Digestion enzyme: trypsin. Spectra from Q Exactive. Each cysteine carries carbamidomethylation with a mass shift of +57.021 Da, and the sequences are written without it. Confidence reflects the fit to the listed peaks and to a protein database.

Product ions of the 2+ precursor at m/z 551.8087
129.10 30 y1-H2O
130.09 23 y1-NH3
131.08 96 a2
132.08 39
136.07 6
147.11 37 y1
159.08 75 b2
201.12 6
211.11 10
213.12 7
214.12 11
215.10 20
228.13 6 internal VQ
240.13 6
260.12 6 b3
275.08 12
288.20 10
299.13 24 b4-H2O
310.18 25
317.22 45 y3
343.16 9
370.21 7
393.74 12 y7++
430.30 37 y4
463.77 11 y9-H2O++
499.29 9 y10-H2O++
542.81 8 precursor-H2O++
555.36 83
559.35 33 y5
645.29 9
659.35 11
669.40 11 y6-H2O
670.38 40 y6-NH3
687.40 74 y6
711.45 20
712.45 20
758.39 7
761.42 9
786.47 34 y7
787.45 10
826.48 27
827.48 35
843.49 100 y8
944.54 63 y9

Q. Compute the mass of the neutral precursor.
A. It comes to 1101.603 Da, via (m/z − 1.00728) × 2.

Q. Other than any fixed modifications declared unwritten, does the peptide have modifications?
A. No reportable modification.

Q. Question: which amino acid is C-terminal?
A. Lysine [K].

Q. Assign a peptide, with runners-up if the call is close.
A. SATGVQELGLK (99%)

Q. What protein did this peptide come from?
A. ST14 transmembrane serine protease matriptase (ST14, A0A8I3MZ27), residues 688 to 698.